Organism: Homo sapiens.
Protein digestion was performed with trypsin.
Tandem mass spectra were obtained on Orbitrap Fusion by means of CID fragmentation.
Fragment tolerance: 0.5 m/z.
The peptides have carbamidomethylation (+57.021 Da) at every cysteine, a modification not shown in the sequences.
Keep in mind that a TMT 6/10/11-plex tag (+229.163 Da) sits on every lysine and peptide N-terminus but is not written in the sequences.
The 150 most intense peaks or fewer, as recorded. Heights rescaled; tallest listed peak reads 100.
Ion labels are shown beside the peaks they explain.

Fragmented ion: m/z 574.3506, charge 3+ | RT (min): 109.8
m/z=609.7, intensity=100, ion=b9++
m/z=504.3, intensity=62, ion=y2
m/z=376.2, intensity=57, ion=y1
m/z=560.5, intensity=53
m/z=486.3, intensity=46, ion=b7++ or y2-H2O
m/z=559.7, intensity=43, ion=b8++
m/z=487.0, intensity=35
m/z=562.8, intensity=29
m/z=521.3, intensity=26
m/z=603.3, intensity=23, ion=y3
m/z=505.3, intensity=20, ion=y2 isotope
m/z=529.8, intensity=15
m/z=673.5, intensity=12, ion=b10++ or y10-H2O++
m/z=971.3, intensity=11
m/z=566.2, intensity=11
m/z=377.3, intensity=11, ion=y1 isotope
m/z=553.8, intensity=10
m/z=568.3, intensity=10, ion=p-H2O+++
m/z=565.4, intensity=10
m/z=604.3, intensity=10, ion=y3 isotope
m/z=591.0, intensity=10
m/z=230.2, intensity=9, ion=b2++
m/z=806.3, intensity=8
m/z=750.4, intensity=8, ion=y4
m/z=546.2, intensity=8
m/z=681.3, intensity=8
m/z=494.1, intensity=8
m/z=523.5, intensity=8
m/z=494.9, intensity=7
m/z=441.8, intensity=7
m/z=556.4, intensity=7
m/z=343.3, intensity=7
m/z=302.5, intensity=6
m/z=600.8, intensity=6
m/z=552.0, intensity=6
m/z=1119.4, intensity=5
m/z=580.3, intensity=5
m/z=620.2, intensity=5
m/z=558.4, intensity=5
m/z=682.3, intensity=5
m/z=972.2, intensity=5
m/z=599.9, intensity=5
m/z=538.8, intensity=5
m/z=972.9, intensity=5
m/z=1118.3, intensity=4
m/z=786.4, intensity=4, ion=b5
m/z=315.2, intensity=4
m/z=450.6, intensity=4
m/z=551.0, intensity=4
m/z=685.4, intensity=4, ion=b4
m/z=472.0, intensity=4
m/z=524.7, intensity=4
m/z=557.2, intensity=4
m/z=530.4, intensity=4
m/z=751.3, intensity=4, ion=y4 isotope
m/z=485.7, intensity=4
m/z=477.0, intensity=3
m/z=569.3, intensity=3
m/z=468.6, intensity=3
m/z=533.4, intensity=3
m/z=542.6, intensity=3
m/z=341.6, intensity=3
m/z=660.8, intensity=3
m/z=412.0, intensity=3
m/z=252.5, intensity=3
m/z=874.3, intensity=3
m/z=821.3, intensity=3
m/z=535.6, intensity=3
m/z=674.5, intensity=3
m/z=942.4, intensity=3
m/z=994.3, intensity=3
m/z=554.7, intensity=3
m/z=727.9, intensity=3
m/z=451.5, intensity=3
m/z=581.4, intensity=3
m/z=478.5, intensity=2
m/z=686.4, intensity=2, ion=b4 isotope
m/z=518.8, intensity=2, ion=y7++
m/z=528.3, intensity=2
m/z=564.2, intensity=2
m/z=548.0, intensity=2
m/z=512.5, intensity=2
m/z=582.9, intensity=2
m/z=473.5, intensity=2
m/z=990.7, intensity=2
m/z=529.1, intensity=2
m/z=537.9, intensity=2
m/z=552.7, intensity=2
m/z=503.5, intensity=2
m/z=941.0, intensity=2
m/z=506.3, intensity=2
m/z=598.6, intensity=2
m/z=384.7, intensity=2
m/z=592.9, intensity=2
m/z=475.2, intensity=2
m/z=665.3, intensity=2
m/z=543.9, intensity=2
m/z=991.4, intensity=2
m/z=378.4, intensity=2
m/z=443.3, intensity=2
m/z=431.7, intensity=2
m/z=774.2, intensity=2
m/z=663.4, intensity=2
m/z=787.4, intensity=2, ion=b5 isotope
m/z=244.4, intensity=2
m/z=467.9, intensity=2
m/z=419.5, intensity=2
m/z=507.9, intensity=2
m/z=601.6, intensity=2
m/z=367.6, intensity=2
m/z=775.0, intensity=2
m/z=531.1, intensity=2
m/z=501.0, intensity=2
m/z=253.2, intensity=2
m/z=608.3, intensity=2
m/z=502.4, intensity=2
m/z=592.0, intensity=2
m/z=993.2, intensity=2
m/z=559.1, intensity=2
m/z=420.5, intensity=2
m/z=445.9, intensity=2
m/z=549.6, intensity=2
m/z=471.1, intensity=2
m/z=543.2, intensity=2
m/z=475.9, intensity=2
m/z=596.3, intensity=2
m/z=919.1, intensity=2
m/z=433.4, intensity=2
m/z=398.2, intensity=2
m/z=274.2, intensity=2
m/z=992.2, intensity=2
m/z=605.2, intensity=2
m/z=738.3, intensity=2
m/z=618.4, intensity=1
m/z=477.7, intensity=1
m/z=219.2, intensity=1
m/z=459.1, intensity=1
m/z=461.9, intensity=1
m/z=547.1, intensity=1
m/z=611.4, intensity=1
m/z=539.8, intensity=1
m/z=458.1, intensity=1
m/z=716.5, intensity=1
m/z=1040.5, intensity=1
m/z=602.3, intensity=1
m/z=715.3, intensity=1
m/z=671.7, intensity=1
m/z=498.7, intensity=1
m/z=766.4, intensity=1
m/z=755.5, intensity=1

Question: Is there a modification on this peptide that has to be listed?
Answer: None.

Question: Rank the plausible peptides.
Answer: {"QTLLTNAFVQK": "99%"}